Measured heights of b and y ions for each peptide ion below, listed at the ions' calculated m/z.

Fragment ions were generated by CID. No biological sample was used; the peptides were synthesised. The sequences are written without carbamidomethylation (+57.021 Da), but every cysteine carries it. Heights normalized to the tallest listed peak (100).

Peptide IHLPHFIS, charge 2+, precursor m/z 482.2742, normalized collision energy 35
219.134 = 3 y2
251.150 = 22 b2
252.134 = 4 y4²⁺
299.677 = 3 b5²⁺
364.234 = 13 b3
366.202 = 3 y3
373.211 = 59 b6²⁺
425.732 = 18 y7²⁺
429.753 = 100 b7²⁺
461.287 = 2 b4
503.261 = 4 y4
598.346 = 8 b5
600.314 = 11 y5
713.398 = 24 y6
745.414 = 9 b6
858.498 = 1 b7

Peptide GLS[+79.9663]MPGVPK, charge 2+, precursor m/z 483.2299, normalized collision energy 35
147.113 = 2 y1
171.113 = 8 b2
244.166 = 48 y2
249.158 = 1 y5²⁺
338.111 = 8 b3
343.234 = 6 y3
398.177 = 21 y7²⁺
400.255 = 3 y4
454.719 = 100 y8²⁺
469.152 = 6 b4
497.308 = 38 y5
623.226 = 2 b6
628.349 = 9 y6
722.294 = 19 b7
795.347 = 28 y7
819.347 = 2 b8

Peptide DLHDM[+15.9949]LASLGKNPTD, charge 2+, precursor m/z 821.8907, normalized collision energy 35
332.145 = 23 y3
366.177 = 3 b3
372.698 = 1 y7²⁺
416.214 = 3 y8²⁺
446.188 = 11 y4
450.200 = 1 b8²⁺
451.733 = 1 y9²⁺
481.204 = 8 b4
506.742 = 2 b9²⁺
535.253 = 1 b10²⁺
574.283 = 10 y5
581.792 = 2 y11²⁺
599.300 = 4 b11²⁺
628.240 = 6 b5
631.305 = 26 y6
639.306 = 13 y12²⁺
656.322 = 12 b12²⁺
704.848 = 20 b13²⁺
707.835 = 46 y13²⁺
741.324 = 28 b6
744.389 = 16 y7
755.372 = 100 b14²⁺
764.377 = 60 y14²⁺
812.361 = 36 b7
831.421 = 8 y8
899.393 = 9 b8
902.458 = 9 y9
1012.477 = 24 b9
1015.542 = 7 y10
1069.498 = 13 b10
1162.577 = 6 y11
1197.593 = 18 b11
1277.604 = 6 y12
1311.636 = 22 b12
1414.663 = 5 y13

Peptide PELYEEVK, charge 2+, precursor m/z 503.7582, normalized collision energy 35
147.113 = 5 y1
227.103 = 36 b2
246.181 = 27 y2
340.187 = 17 b3
375.224 = 14 y3
390.711 = 40 y6²⁺
455.232 = 8 y7²⁺
632.293 = 7 b5
667.330 = 43 y5
761.335 = 32 b6
780.414 = 100 y6
860.404 = 10 b7
909.456 = 23 y7

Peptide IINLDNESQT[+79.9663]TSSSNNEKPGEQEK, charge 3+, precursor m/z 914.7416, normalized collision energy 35
276.155 = 1 y2
295.643 = 1 y5²⁺
341.218 = 10 b3
404.214 = 2 y3
408.217 = 2 y7²⁺
454.302 = 9 b4
472.738 = 1 y8²⁺
529.759 = 3 y9²⁺
533.257 = 2 y4
569.329 = 7 b5
586.781 = 6 y10²⁺
590.278 = 2 y5
630.297 = 5 y11²⁺
673.813 = 11 y12²⁺
683.372 = 5 b6
687.331 = 20 y6
717.329 = 10 y13²⁺
767.853 = 11 y14²⁺
812.415 = 9 b7
815.426 = 9 y7
858.360 = 13 y15²⁺
899.447 = 3 b8
922.389 = 1 y16²⁺
944.468 = 2 y8
965.905 = 30 y17²⁺
1027.505 = 3 b9
1028.447 = 1 b18²⁺
1030.426 = 5 y18²⁺
1058.511 = 1 y9
1087.448 = 31 y19²⁺
1144.961 = 69 y20²⁺
1170.005 = 1 b21²⁺
1172.554 = 2 y10
1201.503 = 20 y21²⁺
1258.525 = 100 y22²⁺
1259.586 = 19 y11
1298.556 = 2 b23²⁺
1309.567 = 3 b11
1315.067 = 3 y23²⁺
1346.618 = 2 y12
1433.650 = 2 y13

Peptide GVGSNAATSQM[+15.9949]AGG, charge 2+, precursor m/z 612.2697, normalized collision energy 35
204.098 = 7 y3
214.119 = 3 b3
301.151 = 10 b4
351.133 = 16 y4
415.194 = 2 b5
479.192 = 19 y5
486.231 = 19 b6
557.268 = 31 b7
566.224 = 55 y6
658.315 = 41 b8
667.272 = 47 y7
738.309 = 26 y8
745.348 = 11 b9
809.346 = 9 y9
873.406 = 14 b10
923.389 = 100 y10
1020.441 = 17 b11
1091.479 = 4 b12

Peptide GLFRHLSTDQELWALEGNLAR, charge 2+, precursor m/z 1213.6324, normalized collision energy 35
474.282 = 4 b4
530.305 = 13 y5
611.341 = 2 b5
659.347 = 2 y6
724.425 = 3 b6
772.431 = 3 y7
792.402 = 1 b13²⁺
811.457 = 1 b7
827.920 = 2 b14²⁺
843.468 = 5 y8
884.462 = 2 b15²⁺
912.505 = 2 b8
976.995 = 1 y17²⁺
977.495 = 2 b17²⁺
1027.532 = 100 b9
1029.548 = 7 y9
1034.516 = 2 b18²⁺
1055.045 = 3 y18²⁺
1091.058 = 3 b19²⁺
1126.577 = 2 b20²⁺
1128.580 = 3 y19²⁺
1142.632 = 17 y10
1155.591 = 3 b10
1271.674 = 3 y11
1284.633 = 11 b11
1397.717 = 4 b12
1399.733 = 81 y12
1514.760 = 4 y13
1583.797 = 5 b13
1615.807 = 3 y14
1654.834 = 3 b14
1702.839 = 8 y15
1767.918 = 3 b15
1815.924 = 6 y16
1896.960 = 14 b16
1952.982 = 10 y17
1953.982 = 7 b17

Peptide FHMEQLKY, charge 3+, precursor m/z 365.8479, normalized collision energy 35
182.081 = 25 y1
208.591 = 2 b3²⁺
212.134 = 5 y3²⁺
273.112 = 25 b4²⁺
276.163 = 12 y4²⁺
285.135 = 35 b2
310.176 = 27 y2
337.142 = 85 b5²⁺
340.684 = 2 y5²⁺
393.684 = 10 b6²⁺
406.205 = 8 y6²⁺
416.175 = 18 b3
423.260 = 100 y3
457.731 = 12 b7²⁺
474.734 = 2 y7²⁺
545.218 = 20 b4
551.319 = 12 y4
673.276 = 8 b5
786.360 = 5 b6

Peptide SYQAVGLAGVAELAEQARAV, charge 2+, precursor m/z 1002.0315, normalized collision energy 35
345.224 = 17 y3
379.161 = 4 b3
416.262 = 13 y4
450.198 = 6 b4
544.320 = 12 y5
549.267 = 7 b5
606.288 = 6 b6
607.330 = 1 y12²⁺
673.363 = 54 y6
719.372 = 14 b7
727.902 = 4 y15²⁺
744.400 = 52 y7
777.436 = 2 y16²⁺
790.409 = 33 b8
847.431 = 18 b9
857.484 = 28 y8
876.984 = 7 y18²⁺
907.973 = 92 b18²⁺
943.492 = 100 b19²⁺
946.499 = 38 b10
958.515 = 10 y19²⁺
986.527 = 26 y9
1017.536 = 10 b11
1057.564 = 60 y10
1146.579 = 11 b12
1156.632 = 14 y11
1213.654 = 63 y12
1259.663 = 25 b13
1284.691 = 27 y13
1330.700 = 25 b14
1397.775 = 10 y14
1454.796 = 36 y15
1459.743 = 17 b15
1553.865 = 5 y16
1587.801 = 7 b16
1624.902 = 5 y17
1658.838 = 16 b17

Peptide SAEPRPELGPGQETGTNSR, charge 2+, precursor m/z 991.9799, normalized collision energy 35
541.273 = 2 b5
635.311 = 6 y6
721.847 = 3 y14²⁺
764.353 = 1 y7
767.368 = 6 b7
799.898 = 2 y15²⁺
848.424 = 100 y16²⁺
880.452 = 2 b8
937.474 = 4 b9
948.464 = 2 y18²⁺
1046.486 = 3 y10
1103.508 = 5 y11
1216.592 = 8 y12
1219.607 = 2 b12
1348.649 = 6 b13
1442.687 = 11 y14
1449.697 = 1 b14